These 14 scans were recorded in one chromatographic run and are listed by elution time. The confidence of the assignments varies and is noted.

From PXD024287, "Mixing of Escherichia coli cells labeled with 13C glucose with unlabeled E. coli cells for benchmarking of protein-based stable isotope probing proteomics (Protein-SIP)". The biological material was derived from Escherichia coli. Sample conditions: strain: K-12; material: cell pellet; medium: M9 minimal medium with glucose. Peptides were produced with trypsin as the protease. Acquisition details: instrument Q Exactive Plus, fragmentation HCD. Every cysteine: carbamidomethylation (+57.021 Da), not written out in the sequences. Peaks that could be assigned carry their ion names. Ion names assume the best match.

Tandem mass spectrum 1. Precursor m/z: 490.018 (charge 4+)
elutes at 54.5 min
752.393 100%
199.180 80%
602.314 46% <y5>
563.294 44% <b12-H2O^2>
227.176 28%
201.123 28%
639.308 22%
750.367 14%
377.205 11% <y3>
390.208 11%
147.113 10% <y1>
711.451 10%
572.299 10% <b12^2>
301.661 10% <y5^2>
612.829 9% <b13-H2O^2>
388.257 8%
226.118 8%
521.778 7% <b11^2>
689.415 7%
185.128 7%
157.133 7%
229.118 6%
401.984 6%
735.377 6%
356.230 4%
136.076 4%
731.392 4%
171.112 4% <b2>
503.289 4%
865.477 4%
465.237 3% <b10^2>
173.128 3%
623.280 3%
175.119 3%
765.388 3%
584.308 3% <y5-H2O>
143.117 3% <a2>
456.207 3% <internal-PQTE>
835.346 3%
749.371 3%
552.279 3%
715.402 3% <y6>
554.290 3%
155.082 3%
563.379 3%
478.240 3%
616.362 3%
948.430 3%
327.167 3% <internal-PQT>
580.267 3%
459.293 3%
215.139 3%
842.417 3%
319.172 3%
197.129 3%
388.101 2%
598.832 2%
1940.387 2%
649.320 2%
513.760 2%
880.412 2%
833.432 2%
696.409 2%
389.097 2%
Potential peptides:
  VAAAHAVHN[Deamidated]GLTVLPQTEK (confidence 65%)

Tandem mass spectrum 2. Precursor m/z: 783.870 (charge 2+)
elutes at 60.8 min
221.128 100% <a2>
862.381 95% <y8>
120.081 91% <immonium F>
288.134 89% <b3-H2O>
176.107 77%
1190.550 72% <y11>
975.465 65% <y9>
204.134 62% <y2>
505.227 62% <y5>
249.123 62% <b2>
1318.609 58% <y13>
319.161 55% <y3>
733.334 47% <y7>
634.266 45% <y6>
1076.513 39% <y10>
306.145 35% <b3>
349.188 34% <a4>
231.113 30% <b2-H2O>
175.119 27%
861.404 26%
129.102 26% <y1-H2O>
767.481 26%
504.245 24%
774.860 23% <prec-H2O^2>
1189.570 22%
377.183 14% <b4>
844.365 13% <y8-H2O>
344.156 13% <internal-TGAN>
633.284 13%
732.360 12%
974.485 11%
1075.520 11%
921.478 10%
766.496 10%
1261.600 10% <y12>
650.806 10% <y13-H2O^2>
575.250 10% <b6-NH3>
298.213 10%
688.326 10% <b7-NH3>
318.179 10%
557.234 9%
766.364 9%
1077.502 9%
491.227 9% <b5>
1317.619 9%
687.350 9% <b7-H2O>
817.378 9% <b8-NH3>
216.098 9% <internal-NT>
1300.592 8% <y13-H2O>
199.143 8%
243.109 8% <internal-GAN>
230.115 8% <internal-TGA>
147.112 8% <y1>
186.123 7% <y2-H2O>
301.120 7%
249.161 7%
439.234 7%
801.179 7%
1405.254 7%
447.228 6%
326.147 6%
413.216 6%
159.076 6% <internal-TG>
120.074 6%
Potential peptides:
  FTGANTLEVEGEN[Deamidated]GK (confidence 99%)

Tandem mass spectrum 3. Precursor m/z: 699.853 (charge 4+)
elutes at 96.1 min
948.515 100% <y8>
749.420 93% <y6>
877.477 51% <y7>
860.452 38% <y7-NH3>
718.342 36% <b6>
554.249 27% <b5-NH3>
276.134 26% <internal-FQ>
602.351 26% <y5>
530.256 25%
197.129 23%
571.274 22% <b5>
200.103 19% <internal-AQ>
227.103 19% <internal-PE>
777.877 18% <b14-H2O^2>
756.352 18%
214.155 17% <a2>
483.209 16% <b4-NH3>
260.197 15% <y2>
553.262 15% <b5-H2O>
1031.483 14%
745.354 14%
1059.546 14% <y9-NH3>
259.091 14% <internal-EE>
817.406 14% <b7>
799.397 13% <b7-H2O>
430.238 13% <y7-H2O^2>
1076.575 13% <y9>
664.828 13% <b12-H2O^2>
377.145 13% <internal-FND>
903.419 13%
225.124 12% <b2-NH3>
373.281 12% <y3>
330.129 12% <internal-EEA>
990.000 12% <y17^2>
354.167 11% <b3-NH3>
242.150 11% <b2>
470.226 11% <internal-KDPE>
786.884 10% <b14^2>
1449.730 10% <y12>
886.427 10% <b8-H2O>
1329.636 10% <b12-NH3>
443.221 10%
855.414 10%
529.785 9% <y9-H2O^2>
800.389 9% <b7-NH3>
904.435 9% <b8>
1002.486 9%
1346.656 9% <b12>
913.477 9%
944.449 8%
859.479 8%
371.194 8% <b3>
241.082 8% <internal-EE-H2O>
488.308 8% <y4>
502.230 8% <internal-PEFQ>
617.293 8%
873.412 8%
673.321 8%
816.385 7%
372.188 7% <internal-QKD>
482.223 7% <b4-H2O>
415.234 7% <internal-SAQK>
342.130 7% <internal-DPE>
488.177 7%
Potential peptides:
  QLEEAFVSAQKDPEFQAQFNDLLK picked at isotope +1 (confidence 99%)

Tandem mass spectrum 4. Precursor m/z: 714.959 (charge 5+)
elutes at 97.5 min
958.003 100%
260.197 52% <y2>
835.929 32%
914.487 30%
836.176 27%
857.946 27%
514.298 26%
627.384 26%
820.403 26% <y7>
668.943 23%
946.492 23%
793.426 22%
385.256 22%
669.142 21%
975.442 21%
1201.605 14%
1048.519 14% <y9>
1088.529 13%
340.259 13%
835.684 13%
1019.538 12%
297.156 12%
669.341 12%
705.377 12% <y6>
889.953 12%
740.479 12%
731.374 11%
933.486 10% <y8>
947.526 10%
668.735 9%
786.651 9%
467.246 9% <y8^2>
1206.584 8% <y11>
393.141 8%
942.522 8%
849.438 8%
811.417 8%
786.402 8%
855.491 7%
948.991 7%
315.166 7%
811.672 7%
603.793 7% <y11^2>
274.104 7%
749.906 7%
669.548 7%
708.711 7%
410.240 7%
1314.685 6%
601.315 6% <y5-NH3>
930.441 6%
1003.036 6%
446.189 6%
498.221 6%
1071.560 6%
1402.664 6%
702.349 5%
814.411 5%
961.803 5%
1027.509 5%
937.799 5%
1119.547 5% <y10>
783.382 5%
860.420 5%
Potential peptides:
  DNPTALFHQLCGDRPATLLLESADIDSKDDLK picked at isotope +2 (confidence 85%)

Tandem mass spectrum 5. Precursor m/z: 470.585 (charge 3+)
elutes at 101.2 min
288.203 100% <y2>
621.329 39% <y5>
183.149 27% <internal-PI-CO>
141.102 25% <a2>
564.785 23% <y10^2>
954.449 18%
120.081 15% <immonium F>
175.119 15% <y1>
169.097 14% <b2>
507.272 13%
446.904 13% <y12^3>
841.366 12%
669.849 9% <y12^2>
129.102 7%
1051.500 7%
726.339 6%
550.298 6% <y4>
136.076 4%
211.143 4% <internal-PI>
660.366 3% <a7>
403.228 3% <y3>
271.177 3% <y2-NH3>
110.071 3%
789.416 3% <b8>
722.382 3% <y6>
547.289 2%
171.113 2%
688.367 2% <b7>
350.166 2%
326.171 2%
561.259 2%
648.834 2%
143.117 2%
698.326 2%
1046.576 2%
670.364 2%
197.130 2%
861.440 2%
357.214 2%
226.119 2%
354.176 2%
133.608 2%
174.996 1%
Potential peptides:
  APIDGVITAFDLR and a sodium ion in place of a proton (+21.982 Da), position not fixed by the fragments (confidence 90%)

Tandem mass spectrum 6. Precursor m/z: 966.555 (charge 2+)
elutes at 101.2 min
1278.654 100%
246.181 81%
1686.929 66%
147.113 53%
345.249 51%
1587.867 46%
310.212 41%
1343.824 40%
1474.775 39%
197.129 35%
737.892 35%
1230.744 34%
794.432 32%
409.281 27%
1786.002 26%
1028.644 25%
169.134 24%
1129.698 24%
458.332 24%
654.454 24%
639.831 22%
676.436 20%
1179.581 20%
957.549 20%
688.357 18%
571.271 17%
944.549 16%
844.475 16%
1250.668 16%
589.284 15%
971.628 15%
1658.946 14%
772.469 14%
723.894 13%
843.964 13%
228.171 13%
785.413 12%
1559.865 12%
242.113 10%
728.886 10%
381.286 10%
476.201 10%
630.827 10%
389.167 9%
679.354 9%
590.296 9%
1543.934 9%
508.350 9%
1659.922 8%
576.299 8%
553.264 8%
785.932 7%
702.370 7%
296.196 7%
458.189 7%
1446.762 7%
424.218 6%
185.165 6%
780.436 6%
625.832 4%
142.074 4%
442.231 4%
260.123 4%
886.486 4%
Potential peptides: unknown

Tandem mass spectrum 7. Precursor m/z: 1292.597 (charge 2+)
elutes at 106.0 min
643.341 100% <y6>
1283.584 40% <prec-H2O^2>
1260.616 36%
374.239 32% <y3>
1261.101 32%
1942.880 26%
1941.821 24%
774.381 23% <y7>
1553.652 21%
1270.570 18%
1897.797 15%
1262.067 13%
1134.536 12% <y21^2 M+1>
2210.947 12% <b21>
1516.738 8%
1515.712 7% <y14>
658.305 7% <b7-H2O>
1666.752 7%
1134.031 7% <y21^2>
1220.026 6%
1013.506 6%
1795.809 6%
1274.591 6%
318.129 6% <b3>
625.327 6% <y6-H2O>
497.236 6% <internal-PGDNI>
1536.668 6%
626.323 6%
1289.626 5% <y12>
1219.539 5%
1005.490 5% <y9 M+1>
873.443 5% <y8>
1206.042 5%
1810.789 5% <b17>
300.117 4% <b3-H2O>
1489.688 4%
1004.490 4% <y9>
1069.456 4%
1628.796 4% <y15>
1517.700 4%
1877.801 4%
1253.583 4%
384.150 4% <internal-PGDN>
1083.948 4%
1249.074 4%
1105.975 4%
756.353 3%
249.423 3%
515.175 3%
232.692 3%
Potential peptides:
  TTDVTGTIELPEGVEMVMPGDNIK, carrying a calcium ion in place of two protons (+37.947 Da) at an undetermined site (confidence 40%)

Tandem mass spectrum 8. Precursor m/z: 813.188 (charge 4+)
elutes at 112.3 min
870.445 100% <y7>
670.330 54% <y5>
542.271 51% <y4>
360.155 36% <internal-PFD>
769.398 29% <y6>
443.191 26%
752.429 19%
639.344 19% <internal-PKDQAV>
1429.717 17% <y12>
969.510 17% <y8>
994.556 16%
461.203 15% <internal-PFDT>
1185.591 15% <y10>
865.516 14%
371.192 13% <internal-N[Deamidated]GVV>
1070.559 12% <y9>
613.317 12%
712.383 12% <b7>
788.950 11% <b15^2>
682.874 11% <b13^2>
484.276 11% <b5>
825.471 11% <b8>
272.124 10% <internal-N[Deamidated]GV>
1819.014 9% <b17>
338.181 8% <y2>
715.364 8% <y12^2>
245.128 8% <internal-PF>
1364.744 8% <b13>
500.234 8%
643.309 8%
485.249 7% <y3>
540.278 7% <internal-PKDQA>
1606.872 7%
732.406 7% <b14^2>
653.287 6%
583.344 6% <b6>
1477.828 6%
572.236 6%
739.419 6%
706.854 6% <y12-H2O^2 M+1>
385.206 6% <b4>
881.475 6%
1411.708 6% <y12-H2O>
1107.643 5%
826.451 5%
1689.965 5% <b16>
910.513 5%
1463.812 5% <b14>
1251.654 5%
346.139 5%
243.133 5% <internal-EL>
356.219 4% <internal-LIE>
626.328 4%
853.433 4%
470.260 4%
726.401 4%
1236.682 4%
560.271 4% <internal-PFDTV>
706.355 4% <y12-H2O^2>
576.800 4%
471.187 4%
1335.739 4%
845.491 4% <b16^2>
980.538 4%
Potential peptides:
  VIN[Deamidated]GVVELPKDQAVLIEPFDTVTVQGFYR picked at isotope +2 (confidence 90%)

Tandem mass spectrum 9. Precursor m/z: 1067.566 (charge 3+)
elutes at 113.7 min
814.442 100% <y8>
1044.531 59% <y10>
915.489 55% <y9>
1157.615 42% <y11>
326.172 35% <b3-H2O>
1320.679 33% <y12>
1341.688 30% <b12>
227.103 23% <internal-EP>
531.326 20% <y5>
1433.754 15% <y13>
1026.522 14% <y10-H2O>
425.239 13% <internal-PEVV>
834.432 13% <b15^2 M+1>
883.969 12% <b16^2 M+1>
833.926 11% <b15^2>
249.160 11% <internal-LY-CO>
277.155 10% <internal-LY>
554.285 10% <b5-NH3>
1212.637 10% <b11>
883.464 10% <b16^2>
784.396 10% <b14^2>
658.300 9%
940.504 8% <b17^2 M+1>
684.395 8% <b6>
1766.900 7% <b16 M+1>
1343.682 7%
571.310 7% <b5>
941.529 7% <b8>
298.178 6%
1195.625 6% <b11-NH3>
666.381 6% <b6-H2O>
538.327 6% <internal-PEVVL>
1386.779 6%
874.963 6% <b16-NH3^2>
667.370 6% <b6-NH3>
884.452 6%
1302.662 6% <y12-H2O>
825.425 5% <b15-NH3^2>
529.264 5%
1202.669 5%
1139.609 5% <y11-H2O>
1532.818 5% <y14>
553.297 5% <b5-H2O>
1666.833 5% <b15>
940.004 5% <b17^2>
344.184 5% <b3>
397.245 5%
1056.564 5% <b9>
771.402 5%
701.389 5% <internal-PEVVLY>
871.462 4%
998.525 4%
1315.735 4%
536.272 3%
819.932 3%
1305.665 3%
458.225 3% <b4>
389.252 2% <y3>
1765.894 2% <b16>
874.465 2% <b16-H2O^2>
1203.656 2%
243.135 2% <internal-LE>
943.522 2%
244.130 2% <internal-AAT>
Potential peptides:
  ETLNLLKEN[Deamidated]GVEPEVVLYLETPADAATLR picked at isotope +2 (confidence 90%)

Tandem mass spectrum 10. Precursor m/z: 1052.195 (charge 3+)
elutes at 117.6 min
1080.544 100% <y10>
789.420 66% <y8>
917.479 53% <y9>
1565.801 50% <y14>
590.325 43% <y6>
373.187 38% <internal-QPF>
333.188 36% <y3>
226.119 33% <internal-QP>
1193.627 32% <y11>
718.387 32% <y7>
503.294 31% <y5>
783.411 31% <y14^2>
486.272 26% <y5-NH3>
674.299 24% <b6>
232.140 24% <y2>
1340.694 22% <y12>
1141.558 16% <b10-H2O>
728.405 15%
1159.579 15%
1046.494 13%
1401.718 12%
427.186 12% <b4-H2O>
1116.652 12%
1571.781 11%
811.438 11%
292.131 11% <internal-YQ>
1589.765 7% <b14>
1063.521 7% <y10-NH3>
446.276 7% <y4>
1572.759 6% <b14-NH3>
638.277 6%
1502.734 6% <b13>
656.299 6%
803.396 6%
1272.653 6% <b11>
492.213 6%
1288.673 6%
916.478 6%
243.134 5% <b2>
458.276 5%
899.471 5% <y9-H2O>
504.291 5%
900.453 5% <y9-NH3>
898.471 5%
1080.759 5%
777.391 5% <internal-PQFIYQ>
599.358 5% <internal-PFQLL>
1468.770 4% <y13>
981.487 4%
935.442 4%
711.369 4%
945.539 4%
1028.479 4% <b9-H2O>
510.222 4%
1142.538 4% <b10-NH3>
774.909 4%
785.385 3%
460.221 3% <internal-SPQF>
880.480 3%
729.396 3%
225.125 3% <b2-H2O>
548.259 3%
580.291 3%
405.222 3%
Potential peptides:
  ELN[Deamidated]STQPFQLLETSPQFIYQAQSGLTGR (confidence 95%)

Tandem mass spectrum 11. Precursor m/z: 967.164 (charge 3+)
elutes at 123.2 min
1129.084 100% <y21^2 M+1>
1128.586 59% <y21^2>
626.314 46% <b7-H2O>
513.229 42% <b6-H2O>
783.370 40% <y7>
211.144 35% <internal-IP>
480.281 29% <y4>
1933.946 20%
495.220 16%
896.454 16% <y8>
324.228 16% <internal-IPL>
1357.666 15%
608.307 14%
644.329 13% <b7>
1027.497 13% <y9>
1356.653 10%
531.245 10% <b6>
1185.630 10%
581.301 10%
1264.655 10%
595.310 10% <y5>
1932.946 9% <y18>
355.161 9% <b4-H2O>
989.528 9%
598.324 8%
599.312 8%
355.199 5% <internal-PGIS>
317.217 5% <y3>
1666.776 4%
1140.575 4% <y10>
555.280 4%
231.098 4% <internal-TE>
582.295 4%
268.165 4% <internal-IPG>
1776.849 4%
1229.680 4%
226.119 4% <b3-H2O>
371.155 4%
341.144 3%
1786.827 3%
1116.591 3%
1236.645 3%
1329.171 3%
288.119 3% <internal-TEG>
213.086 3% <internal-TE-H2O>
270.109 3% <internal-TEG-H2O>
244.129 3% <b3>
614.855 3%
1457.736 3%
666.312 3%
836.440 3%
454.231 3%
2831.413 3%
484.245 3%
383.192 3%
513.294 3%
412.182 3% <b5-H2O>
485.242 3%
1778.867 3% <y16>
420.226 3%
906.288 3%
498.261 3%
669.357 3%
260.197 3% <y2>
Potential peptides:
  AATEGTIPLIPGISTVSELMLGMDYGLK + a sodium ion in place of a proton (+21.982 Da) (site open) (confidence 40%)

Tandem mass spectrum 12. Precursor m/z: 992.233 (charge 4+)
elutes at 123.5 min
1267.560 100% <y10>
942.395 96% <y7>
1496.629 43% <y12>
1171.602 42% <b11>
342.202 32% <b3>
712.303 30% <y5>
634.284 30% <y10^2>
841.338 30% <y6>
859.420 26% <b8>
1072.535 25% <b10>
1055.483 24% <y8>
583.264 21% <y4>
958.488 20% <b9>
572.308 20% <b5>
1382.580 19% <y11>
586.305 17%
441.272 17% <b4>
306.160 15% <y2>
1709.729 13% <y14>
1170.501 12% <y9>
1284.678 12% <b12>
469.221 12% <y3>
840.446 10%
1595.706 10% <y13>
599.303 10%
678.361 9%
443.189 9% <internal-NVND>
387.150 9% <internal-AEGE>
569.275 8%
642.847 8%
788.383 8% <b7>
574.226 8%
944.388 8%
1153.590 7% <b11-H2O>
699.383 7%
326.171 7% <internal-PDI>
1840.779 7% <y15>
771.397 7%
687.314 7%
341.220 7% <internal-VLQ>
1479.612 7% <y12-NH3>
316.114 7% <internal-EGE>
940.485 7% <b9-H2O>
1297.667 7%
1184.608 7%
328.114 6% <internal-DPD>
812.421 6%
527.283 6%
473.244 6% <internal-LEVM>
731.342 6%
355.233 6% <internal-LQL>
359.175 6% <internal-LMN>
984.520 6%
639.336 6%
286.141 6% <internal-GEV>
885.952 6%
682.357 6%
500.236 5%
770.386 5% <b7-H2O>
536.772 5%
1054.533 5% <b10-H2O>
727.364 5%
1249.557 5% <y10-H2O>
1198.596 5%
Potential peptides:
  VLEVMSEAVNVIAEGEVLQLMNVNDPDITEENYMR picked at isotope +2 (confidence 98%)

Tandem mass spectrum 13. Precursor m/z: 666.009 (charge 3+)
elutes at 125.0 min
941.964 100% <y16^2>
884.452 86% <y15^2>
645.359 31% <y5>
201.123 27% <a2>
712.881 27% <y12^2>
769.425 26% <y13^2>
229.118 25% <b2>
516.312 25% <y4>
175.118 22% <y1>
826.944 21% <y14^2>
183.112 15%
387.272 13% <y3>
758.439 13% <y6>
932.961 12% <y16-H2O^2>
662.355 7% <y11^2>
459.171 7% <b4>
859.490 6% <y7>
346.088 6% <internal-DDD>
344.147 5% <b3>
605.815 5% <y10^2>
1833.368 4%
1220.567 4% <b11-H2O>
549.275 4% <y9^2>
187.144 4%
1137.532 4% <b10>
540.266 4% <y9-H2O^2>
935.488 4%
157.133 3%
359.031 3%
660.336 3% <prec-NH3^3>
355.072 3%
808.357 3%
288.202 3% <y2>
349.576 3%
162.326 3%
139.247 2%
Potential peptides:
  IDDDLTLLSETLEEVLR plus a sodium ion in place of a proton (+21.982 Da), site not determined (confidence 90%)

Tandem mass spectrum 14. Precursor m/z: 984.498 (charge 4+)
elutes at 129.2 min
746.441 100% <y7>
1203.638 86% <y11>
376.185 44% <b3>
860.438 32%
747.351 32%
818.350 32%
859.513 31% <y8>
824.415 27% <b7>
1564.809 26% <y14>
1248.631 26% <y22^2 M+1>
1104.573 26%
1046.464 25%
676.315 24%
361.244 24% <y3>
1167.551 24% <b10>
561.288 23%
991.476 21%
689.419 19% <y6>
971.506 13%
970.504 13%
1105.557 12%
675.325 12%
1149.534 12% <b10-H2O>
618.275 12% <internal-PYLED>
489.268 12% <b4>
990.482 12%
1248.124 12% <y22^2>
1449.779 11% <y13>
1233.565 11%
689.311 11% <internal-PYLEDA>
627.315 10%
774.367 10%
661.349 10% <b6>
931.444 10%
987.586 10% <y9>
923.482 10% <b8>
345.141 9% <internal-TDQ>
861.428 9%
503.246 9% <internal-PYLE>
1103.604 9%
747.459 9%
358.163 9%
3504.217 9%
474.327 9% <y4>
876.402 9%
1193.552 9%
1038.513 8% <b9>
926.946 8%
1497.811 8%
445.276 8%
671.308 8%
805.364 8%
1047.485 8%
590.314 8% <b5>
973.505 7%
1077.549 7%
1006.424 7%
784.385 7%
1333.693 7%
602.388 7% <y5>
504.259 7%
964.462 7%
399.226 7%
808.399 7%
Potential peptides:
  FDLLTAYVDELSAPYLEDAEIDFVTDQLGSQLTLK picked at isotope +2 (confidence 99%)